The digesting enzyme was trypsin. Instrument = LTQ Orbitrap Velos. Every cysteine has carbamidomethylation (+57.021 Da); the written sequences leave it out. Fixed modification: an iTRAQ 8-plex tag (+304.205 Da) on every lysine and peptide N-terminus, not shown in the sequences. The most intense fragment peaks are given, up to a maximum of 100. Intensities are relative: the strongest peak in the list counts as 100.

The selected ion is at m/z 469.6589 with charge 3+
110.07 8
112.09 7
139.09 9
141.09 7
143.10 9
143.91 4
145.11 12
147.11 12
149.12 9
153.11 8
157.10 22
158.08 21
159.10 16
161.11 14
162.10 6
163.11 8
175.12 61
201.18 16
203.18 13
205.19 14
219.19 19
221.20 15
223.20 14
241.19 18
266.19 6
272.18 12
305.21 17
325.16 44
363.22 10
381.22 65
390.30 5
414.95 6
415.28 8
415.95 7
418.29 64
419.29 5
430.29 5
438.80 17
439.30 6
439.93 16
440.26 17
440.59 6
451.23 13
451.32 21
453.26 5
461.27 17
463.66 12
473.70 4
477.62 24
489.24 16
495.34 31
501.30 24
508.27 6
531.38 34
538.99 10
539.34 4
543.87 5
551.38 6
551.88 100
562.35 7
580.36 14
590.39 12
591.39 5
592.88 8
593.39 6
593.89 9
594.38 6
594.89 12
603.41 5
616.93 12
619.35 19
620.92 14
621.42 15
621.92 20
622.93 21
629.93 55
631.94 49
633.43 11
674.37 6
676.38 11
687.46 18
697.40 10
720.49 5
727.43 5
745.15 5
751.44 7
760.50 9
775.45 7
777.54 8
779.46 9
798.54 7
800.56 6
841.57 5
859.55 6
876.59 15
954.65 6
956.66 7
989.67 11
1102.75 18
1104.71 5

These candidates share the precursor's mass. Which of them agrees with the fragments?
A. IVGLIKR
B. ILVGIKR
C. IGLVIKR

The answer is B. Matched b and y ions: 8 for A, 11 for B and 8 for C.

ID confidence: 0.95
Fragment assignments: 418.29 [b1], 175.12 [y1], 531.38 [b2], 495.34 [y6²⁺], 687.46 [b4], 438.80 [y5²⁺], 876.59 [y5], 590.39 [y2-NH3], 463.66 [parent-H2O³⁺], 616.93 [b6²⁺], 989.67 [y6], 760.50 [y4-NH3], 112.09 [immonium R-NH3], 800.56 [b5], 859.55 [y5-NH3], 720.49 [y3], 390.30 [a1], 430.29 [y5-NH3²⁺]